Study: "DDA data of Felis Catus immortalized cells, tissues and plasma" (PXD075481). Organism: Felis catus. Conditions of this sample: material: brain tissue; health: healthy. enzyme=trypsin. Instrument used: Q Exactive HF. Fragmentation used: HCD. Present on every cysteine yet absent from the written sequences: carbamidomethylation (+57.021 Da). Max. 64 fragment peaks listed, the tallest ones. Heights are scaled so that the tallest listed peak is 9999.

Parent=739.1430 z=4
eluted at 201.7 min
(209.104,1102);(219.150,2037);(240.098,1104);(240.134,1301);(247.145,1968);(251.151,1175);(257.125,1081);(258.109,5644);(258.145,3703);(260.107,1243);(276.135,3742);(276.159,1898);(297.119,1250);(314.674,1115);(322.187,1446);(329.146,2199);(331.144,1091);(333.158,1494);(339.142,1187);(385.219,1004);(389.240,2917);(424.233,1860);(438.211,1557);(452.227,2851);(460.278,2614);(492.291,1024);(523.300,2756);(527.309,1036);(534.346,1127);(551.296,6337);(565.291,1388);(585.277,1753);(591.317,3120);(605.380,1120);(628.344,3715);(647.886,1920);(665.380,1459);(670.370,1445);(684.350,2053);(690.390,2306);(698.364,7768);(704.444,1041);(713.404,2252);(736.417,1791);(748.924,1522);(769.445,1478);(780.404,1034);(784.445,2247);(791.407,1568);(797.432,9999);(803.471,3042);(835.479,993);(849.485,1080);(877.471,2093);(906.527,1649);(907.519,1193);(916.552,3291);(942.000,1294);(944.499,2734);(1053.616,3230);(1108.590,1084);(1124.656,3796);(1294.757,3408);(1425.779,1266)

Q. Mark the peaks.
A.
y2: 276.159
y3: 389.240
y4: 460.278
y5: 591.317
y6: 690.390
y7: 803.471
y8: 916.552
y9: 1053.616
y9 2+: 527.309
y10: 1124.656
y12: 1294.757
y12 2+: 647.886
y13: 1425.779
y13 2+: 713.404
y14 2+: 748.924
y15 2+: 784.445
y15 3+: 523.300
y17 2+: 877.471
b4: 452.227
b5: 551.296
b6: 698.364
b7: 797.432
b8: 944.499
b10 2+: 565.291
y2-H2O: 258.145
b7-NH3: 780.404
a4: 424.233
a6: 670.370
internal AH: 209.104
internal VF-CO: 219.150
internal AGE-H2O: 240.098
internal VF: 247.145
internal HL: 251.151
internal QGA: 257.125
internal AGE: 258.109
internal AMG: 260.107
internal FQ: 276.135
internal IAH: 322.187
internal AGEA: 329.146
internal AAMG: 331.144
internal FQG: 333.158
internal SNH: 339.142
internal SNHV: 438.211

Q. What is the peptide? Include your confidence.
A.
  LSNHVFVFQGAGEAAMGIAHLLVMALEK (confidence 0.99)

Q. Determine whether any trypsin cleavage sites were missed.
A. Count: 0.

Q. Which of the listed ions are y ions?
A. y2, y3, y4, y5, y6, y7, y8, y9, y10, y12, y13, y14, y15 and y17.

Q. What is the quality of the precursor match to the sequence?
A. From the calculated m/z, 739.1411, an error of +2.5 ppm follows.

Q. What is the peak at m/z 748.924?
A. The m/z 748.924 peak is y14 2+, meaning the last 14 residues (AMGIAHLLVMALEK), charge 2+.